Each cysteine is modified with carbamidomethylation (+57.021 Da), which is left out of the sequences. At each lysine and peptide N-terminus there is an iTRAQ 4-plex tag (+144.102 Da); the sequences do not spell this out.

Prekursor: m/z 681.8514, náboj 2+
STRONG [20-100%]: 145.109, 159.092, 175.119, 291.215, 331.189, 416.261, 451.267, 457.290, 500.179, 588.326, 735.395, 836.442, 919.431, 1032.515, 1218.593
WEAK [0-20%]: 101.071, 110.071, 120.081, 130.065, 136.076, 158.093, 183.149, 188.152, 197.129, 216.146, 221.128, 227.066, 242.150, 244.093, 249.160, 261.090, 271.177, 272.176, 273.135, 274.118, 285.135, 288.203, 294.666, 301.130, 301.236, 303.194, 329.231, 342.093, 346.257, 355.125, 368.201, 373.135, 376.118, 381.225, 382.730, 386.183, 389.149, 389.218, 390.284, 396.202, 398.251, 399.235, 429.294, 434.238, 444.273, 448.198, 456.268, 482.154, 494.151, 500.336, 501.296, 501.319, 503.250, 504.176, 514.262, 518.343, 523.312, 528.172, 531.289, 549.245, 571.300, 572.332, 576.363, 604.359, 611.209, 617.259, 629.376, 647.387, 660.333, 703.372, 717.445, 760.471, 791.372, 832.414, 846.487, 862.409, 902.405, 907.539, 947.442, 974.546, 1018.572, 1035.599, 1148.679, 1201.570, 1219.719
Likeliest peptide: WIGAMEDQLR, 0.99
Modifications: only the fixed ones; Elemental formula: C57[13C]3H95N16[15N]O17S; Precursor mass error: -0.1 ppm; Share of listed intensity explained: 46%; Bonds covered: 9 of 9; Source protein: Spectrin beta chain, erythrocytic (Sptb, P15508); Protein positions: 1386-1395; Order not shown by the fragments: none
Fragment matches:
m/z 175.119: y1
m/z 288.203: y2
m/z 416.261: y3
m/z 531.289: y4
m/z 660.333: y5
m/z 791.372: y6
m/z 862.409: y7
m/z 919.431: y8
m/z 1032.515: y9
m/z 331.189: b1
m/z 444.273: b2
m/z 501.296: b3
m/z 572.332: b4
m/z 703.372: b5
m/z 832.414: b6
m/z 947.442: b7
m/z 158.093: y1-NH3
m/z 271.177: y2-NH3
m/z 398.251: y3-H2O
m/z 399.235: y3-NH3
m/z 514.262: y4-NH3
m/z 902.405: y8-NH3
m/z 303.194: a1
m/z 242.150: internal-IGA
m/z 355.125: internal-EDQ-H2O
m/z 373.135: internal-EDQ
m/z 376.118: internal-MED
m/z 389.149: internal-GAME
m/z 504.176: internal-MEDQ
m/z 101.071: immonium Q
m/z 159.092: immonium W
m/z 145.109: tag ion

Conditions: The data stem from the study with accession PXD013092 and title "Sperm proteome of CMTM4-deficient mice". The sample originates from Mus musculus. Sample details: material: sperm; itraq mix: Cmtm4 knockout and wild type. The proteins underwent trypsin digestion. Data were collected on Q Exactive.